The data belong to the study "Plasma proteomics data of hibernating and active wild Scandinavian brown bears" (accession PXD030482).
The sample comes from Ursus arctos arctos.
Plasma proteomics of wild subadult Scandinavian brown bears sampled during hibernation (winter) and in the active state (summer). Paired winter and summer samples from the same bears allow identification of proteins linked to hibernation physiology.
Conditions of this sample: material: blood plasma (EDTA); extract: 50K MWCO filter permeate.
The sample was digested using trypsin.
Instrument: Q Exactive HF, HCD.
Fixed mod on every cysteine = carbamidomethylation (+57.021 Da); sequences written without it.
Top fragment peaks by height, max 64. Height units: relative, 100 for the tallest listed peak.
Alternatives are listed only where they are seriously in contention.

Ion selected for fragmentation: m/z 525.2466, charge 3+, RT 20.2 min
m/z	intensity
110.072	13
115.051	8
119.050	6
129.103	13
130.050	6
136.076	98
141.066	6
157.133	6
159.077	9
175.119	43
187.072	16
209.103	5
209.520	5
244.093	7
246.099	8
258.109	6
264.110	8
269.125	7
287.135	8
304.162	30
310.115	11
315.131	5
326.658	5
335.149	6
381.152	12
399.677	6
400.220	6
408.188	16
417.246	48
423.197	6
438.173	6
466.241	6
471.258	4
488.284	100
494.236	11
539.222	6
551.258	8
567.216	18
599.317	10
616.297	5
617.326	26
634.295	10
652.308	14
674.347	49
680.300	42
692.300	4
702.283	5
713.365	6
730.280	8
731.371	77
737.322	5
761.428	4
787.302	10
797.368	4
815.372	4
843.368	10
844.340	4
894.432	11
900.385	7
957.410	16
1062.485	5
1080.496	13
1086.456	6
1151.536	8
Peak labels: 110.072 imm. H, 115.051 internal GG, 136.076 imm. Y, 159.077 internal GE-CO, 175.119 y1, 187.072 internal GE, 209.103 internal HA, 244.093 internal GGE, 258.109 internal AGE, 287.135 y2-NH3, 304.162 y2, 315.131 internal GGEA, 400.220 y3-NH3, 417.246 y3, 423.197 b4, 466.241 a5, 471.258 y4-NH3, 488.284 y4, 494.236 b5, 551.258 b6, 599.317 y5-H2O, 617.326 y5, 652.308 a7, 674.347 y6, 680.300 b7, 713.365 y7-H2O, 731.371 y7, 815.372 a8, 843.368 b8, 894.432 y8, 900.385 b9, 957.410 b10, 1062.485 y10-H2O, 1080.496 y10, 1086.456 b11, 1151.536 y11
Peptide matches:
#1 [Formyl]-IGSHAGEYGGEALER (low)
#2 IGS[Formyl]HAGEYGGEALER (very low)
Protein: Hemoglobin subunit alpha (HBA, P68235) | Precursor neutral mass: 1572.718 Da